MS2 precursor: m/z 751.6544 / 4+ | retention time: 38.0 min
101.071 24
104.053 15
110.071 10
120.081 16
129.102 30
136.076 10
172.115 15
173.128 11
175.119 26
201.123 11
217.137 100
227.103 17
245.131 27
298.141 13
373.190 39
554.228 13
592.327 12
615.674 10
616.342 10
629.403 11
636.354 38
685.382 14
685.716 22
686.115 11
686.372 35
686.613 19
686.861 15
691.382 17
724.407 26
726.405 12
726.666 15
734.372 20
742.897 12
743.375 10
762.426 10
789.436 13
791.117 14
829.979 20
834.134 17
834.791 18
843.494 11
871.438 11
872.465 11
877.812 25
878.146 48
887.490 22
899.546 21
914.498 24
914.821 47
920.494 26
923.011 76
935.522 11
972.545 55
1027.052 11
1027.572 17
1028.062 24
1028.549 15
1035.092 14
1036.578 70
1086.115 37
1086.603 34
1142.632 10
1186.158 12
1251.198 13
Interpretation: MIQMESLVQVADNTGARSAKMIGVIGKR (90%)
Modified residues: none
Calculated mass: 3002.5828 Da
Share of listed intensity explained: 57%
Cleavages seen: 13 of 27
Taxon: Akkermansia muciniphila
Precursor neutral mass: 3002.588 Da
Order taken from the database: M1-I2, N13-I22, G23-K27
Fragment ions:
217.137,a2
923.011,y18++
1036.578,y20++
972.545,y19++
878.146,y25+++ isotope
373.190,b3
1086.115,y21++
245.131,b2
175.119,y1
724.407,y21+++
920.494,y26+++
877.812,y25+++
1028.062,y20-NH3++
914.498,y18-NH3++
101.071,imm Q
887.490,y17++
829.979,y16++
691.382,y20+++
834.134,y24+++
1027.572,y20-H2O++
104.053,imm M
791.117,y23+++
1186.158,y23++
173.128,int(SL-CO)
201.123,int(SL)
629.403,y6
615.674,y18+++
1142.632,y22++

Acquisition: Material from Akkermansia muciniphila ATCC BAA-835 was analysed. Sample details: strain: MucT (ATCC BAA-835); material: cells; medium: basal medium; treatment: vehicle control; time: 12 h. The digestion used trypsin. Mass spectrometer: Orbitrap Exploris 480. Fragmentation method: HCD.